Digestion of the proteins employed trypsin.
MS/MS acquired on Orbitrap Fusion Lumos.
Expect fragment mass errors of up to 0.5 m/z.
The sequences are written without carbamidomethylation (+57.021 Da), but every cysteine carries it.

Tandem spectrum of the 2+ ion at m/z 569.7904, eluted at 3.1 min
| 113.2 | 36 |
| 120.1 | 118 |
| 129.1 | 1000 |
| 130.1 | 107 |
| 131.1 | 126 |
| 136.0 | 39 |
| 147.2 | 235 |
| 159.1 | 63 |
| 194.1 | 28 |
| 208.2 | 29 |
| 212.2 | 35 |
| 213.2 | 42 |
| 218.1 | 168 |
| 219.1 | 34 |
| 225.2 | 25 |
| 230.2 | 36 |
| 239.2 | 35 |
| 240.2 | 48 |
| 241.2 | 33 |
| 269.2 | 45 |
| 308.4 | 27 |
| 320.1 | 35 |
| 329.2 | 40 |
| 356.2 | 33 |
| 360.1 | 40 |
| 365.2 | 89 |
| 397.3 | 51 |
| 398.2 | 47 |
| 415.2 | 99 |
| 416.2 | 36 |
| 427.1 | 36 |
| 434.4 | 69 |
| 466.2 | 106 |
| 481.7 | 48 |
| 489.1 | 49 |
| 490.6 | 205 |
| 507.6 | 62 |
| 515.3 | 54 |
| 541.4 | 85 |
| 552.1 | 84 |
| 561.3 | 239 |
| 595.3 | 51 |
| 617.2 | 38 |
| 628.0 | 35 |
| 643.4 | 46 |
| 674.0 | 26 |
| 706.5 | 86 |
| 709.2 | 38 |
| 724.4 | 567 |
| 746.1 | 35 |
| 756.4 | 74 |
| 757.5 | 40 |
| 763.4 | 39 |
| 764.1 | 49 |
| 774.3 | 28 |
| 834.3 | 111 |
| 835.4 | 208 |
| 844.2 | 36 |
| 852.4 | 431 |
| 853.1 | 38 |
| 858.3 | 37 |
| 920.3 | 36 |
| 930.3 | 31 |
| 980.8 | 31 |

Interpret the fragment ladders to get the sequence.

Neutral precursor mass: 1137.566 Da, from m/z 569.7904 at charge 2+.

With water plus a proton (19.018) as the starting point, the y ladder from the C-terminus reads:
y1 147.2: +128.2 = K/Q
y2 218.1: +70.9 = A
y3 365.2: +147.1 = F
y4 466.2: +101.0 = T
y5 595.3: +129.1 = E
y6 724.4: +129.1 = E
y7 852.4: +128.0 = K/Q
Delta (MH+ - last y): 286.2 = residues not identified by this step

b series read N-terminus first; origin at a proton (1.007):
b2 159.1: +158.1 = tentatively A + S, or G + T, order unknown
b4 415.2: +256.1 = tentatively K/Q + K/Q
b(n) 774.3: +359.1 = residues not identified by this step
Last b -> MH+ - H2O (whole peptide): 346.3 = tentatively C(+57.02) + W, order unknown

The complement of y 852.4 lies 128.1 from b 159.1: K/Q

Together the steps give (158.1 Da)(K/Q)(K/Q)EETFA(K/Q), with each open stretch written as its mass.

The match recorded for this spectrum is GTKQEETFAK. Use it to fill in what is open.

158.1 Da is GT, whose residues add up to 158.069.
Whole peptide: calculated 1137.567 Da, measured 1137.566.

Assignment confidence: 0.99
Peaks accounted for: 120.1 -> immonium F, 129.1 -> y(1)-H2O, 131.1 -> a(2), 147.2 -> y(1), 159.1 -> b(2), 218.1 -> y(2), 269.2 -> b(3)-H2O, 365.2 -> y(3), 397.3 -> b(4)-H2O, 415.2 -> b(4), 416.2 -> b(4) iso1, 466.2 -> y(4), 490.6 -> y(8) 2+, 541.4 -> y(9) 2+, 595.3 -> y(5), 724.4 -> y(6), 756.4 -> b(7)-H2O, 757.5 -> b(7)-H2O iso1, 774.3 -> b(7), 834.3 -> y(7)-H2O, 835.4 -> y(7)-NH3, 852.4 -> y(7)